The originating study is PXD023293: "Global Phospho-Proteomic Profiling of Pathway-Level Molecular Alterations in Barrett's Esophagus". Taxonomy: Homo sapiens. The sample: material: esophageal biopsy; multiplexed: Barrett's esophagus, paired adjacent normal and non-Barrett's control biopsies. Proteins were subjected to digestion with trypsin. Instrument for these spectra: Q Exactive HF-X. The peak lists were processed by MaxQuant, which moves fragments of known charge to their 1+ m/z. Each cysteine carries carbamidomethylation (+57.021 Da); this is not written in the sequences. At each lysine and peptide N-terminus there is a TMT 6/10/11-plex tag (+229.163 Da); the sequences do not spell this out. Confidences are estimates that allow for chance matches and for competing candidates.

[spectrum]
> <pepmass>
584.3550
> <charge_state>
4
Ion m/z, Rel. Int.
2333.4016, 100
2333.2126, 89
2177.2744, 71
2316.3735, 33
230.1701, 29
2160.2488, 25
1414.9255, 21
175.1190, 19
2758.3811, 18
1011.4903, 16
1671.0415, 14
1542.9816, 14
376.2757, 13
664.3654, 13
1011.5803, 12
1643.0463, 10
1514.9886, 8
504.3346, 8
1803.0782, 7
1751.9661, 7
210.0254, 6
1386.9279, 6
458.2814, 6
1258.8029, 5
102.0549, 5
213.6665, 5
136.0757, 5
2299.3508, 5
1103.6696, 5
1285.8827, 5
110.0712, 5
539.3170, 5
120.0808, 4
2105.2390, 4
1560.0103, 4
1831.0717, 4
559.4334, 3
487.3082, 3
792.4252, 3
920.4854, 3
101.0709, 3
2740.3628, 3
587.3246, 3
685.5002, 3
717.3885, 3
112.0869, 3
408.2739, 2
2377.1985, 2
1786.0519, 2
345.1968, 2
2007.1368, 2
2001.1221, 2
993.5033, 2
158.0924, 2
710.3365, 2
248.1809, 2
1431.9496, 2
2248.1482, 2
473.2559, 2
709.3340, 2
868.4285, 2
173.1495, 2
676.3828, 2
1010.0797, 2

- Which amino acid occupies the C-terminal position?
  Lysine (K).

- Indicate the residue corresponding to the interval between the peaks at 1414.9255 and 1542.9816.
  That is a gap of 128.0561, so it matches glutamine (Q) (residue mass 128.0586).

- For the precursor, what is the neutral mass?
  Neutral mass = 4 × (m/z − 1.00728) = 2333.391 Da.

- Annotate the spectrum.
  376.2757 y1 | 504.3346 y2 | 664.3654 y3 | 792.4252 y4 | 920.4854 y5 | 408.2739 b3++ | 1285.8827 b5 | 1414.9255 b6 | 1542.9816 b7 | 1671.0415 b8 | 1831.0717 b9 | 487.3082 y2-NH3 | 559.4334 a1 | 1386.9279 a6 | 1514.9886 a7 | 1643.0463 a8 | 1803.0782 a9 | 101.0709 imm. Q | 102.0549 imm. E | 230.1701 cleaved tag

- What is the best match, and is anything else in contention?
  KVEKLEQQCQK (confidence 99%)

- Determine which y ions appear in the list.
  y1, y2, y3, y4 and y5.

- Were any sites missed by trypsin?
  The peptide has 2, after K1 and K4.

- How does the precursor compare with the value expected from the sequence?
  With a calculated m/z of 584.3551, the error comes to -0.1 ppm.

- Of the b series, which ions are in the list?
  b3, b5, b6, b7, b8 and b9.